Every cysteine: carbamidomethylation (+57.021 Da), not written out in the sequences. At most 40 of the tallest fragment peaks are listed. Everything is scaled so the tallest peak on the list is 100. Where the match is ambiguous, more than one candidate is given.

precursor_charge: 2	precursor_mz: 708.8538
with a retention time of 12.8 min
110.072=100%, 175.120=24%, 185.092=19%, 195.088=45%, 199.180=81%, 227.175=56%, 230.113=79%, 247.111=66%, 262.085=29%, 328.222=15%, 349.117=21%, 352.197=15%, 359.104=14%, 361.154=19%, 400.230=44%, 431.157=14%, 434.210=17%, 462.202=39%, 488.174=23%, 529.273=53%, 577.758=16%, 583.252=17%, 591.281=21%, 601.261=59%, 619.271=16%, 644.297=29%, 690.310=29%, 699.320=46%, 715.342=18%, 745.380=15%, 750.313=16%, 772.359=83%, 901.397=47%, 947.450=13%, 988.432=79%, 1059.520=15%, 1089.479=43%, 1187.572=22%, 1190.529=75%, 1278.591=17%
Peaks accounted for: 175.120 (y1 +R) | 400.230 (y3 +PQ) | 529.273 (y4 +E) | 644.297 (y5 +D) | 715.342 (y6 +A) | 772.359 (y7 +G) | 901.397 (y8 +E) | 988.432 (y9 +S) | 1089.479 (y10 +T) | 1190.529 (y11 +T) | 227.175 (b2 +LL) | 328.222 (b3 +T) | 199.180 (a2)
Possible sequences:
* LLTTSEGADEPQR - 0.99
Molecular formula: C58H97N17O24
Theoretical neutral mass: 1415.6892 Da
Precursor mass error: +2.7 ppm
Bond coverage: 10 of 12
From protein: Galactokinase (GALK1, P51570)
Species: Homo sapiens
Neutral mass: 1415.693 Da
Residues the ladder does not order: P11-Q12

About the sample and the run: Origin (species): Homo sapiens. Sample details: method: Q Exactive, LC-MS/MS. Fragmentation type: HCD.